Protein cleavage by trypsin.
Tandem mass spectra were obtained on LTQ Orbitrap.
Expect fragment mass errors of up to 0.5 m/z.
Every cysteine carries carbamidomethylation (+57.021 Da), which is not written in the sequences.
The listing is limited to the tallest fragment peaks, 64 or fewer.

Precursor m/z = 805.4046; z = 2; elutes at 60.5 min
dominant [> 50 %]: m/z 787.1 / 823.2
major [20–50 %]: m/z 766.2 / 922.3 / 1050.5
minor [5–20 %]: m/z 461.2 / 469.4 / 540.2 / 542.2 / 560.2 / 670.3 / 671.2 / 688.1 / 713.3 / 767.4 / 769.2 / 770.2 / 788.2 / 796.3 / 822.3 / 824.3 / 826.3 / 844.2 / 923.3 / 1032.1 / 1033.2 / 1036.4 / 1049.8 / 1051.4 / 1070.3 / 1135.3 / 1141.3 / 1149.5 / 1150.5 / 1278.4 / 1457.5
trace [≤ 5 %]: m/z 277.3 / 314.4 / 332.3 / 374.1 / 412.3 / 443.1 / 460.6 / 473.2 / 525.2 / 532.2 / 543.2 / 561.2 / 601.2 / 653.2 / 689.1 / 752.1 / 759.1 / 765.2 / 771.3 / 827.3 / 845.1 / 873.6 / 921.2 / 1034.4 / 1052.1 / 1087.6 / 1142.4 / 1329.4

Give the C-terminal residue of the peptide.
The residue is lysine (K).

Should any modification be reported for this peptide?
Yep: a heavy SILAC label on K15.

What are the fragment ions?
y5 540.2, y7 766.2, y8 823.2, y9 922.3, y10 1050.5, y11 1149.5, y12 1278.4, y13++ 713.3, b4 461.2, b5 560.2, b6 688.1, b7 787.1, b8 844.2, b10 1070.3, b11 1141.3, b13 1329.4, b14 1457.5, y10-NH3 1033.2, b4-H2O 443.1, b5-H2O 542.2, b6-H2O 670.3, b7-H2O 769.2, b8-H2O 826.3, a5 532.2, precursor-H2O++ 796.3, b5 13C 561.2, b6 13C 689.1, y7 13C 767.4, b7 13C 788.2, y8 13C 824.3, b8 13C 845.1, y10-NH3 13C 1034.4, y10 13C 1051.4, b11 13C 1142.4, y11 13C 1150.5

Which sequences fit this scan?
* SPFEVQVGPEAGMQK[Label:13C(6)] | 0.99